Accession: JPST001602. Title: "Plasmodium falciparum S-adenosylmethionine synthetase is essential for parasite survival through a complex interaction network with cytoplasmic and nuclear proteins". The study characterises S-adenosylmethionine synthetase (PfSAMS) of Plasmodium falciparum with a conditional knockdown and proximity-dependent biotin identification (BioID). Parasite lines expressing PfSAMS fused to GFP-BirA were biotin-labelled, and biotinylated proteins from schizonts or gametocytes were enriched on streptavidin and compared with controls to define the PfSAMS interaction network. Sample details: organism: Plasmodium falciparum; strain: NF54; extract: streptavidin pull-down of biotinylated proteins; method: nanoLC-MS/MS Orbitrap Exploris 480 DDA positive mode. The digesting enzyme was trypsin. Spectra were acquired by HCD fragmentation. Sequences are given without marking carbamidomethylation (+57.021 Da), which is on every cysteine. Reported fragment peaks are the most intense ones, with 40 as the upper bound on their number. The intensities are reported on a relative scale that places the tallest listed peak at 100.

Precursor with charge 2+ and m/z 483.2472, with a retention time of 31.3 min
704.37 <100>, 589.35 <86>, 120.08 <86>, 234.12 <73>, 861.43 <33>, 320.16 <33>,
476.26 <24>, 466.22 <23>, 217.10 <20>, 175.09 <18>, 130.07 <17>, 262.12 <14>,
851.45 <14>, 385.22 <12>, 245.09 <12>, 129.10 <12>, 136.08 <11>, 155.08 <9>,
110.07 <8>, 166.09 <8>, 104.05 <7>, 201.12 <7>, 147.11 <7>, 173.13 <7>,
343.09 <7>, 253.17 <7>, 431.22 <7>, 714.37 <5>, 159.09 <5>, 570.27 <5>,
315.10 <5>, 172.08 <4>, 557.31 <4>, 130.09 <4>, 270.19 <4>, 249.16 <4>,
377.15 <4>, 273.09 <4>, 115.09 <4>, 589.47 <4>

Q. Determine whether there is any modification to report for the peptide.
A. No, none.

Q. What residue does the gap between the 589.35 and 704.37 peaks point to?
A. Subtraction gives 115.02, which matches the residue mass of aspartate (D) (115.03).

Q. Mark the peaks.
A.
y1 +F	166.09
y3 +PG	320.16
y4 +R	476.26
y5 +L	589.35
y6 +D	704.37
y7 +F	851.45
b2 +NF	262.12
b3 +D	377.15
b2-NH3	245.09
a2	234.12
internal PG	155.08
internal LR	270.19
internal DLR	385.22
Imm-F	120.08

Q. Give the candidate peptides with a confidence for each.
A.
- NFDLRPGF (0.99)

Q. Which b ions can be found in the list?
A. b2 and b3.

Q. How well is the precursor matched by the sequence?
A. The calculated m/z equals 483.2456; accordingly, the error equals +3.3 ppm.

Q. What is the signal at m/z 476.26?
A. You are looking at y4 at m/z 476.26, which corresponds to the last 4 residues (RPGF), charge 1+.